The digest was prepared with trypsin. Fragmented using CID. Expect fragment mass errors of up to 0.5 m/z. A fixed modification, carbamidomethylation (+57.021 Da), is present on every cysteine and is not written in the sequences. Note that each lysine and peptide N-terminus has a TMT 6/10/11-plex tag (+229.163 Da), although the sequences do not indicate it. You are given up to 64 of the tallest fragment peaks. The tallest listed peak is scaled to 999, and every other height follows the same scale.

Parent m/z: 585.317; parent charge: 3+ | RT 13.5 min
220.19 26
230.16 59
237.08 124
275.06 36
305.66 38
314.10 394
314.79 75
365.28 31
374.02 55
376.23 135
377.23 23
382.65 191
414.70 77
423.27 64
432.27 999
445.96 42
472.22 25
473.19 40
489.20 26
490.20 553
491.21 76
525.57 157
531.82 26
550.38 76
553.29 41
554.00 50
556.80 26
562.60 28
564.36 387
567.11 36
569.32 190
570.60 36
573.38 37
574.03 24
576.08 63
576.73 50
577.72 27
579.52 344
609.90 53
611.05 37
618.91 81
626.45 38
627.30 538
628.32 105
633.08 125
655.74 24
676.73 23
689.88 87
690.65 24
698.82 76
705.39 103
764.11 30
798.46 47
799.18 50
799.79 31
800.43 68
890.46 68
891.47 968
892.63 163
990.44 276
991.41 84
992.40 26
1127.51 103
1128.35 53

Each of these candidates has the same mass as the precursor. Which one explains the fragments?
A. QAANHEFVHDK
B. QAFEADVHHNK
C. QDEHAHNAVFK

Option: B; peptide: QAFEADVHHNK. Compare the matched b and y ions: 7 for A, 17 for B and 6 for C.

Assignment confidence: 99%
Annotation:
  314.10 y3++
  376.23 y1
  377.23 y1 isotope
  382.65 y4++
  432.27 y5++
  472.22 y2-H2O
  490.20 y2
  491.21 y2 isotope
  525.57 y7++
  564.36 b8++
  579.52 p-H2O+++
  627.30 y3
  628.32 y3 isotope
  633.08 b9++
  689.88 b10++ or y10-H2O++
  698.82 y10++
  705.39 b4
  891.47 b6
  892.63 b6 isotope
  990.44 b7
  991.41 b7 isotope
  1127.51 b8
  1128.35 b8 isotope